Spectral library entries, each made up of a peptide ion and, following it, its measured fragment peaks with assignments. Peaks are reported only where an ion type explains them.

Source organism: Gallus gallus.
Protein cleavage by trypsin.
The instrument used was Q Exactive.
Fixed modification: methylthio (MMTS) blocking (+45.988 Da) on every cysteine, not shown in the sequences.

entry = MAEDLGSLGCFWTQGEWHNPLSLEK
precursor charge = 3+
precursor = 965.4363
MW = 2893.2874
- 102.0553	24 (immonium E)
- 104.0533	61 (immonium M)
- 110.0717	32 (immonium H)
- 120.0811	50 (immonium F)
- 147.1128	39 (y1)
- 159.0918	55 (immonium W)
- 203.0850	100 (b2)
- 258.1454	30 (y2-H2O)
- 316.1136	60 (AED internal)
- 332.1273	20 (b3)
- 389.2401	28 (y3)
- 447.1524	53 (b4)
- 476.2727	34 (y4)
- 686.4075	87 (y6)
- 800.4522	39 (y7)
- 862.9291	29 (y14++)
- 937.5012	39 (y8)
- 1039.4591	70 (y17++)
- 1123.5833	45 (y9)
- 1159.0314	27 (y20-H2O++)
- 1168.0271	84 (y20++)
- 1309.6339	51 (y11)
- 1724.8284	25 (y14)
Certainty: secure

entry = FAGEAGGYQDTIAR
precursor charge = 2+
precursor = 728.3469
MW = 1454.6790
- 101.0715	4 (immonium Q)
- 112.0872	1 (immonium R-NH3)
- 120.0811	72 (immonium F)
- 136.0758	9 (immonium Y)
- 159.0779	7 (GE-CO internal)
- 175.1192	14 (y1)
- 187.0715	22 (GE internal)
- 191.1181	48 (a2)
- 219.1130	38 (b2)
- 246.1578	10 (y2)
- 258.1085	28 (AGE internal)
- 276.1344	26 (b3)
- 292.1294	2 (YQ internal)
- 315.1299	2 (GEAG internal)
- 329.1456	8 (AGEA internal)
- 377.1816	9 (a4)
- 405.1765	9 (b4)
- 460.2851	24 (y4)
- 526.2670	3 (y10++)
- 575.3151	15 (y5)
- 610.2915	3 (y12-H2O++)
- 686.3507	5 (y6-NH3)
- 703.3737	23 (y6)
- 866.4372	16 (y7)
- 923.4577	30 (y8)
- 963.4579	3 (y9-NH3)
- 980.4794	100 (y9)
- 1051.5172	77 (y10)
- 1180.5570	9 (y11)
- 1219.5637	3 (y12-H2O)
- 1237.5813	48 (y12)
- 1308.6143	8 (y13)
Certainty: secure

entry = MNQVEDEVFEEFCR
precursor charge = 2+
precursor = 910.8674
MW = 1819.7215
- 101.0713	52 (immonium Q)
- 104.0533	33 (immonium M)
- 120.0811	33 (immonium F)
- 175.1195	17 (y1)
- 228.1363	16 (QV internal)
- 246.0908	36 (b2)
- 324.1201	7 (y2)
- 342.1775	7 (NQV internal)
- 357.1227	15 (b3-NH3)
- 471.1853	10 (y3)
- 473.2184	5 (b4)
- 600.2274	18 (y4)
- 729.2702	16 (y5)
- 779.8194	7 (y12-NH3++)
- 876.3373	48 (y6)
- 975.4039	32 (y7)
- 1104.4452	34 (y8)
- 1219.4771	48 (y9)
- 1330.5040	15 (y10-H2O)
- 1348.5189	100 (y10)
- 1447.5784	56 (y11)
Certainty: secure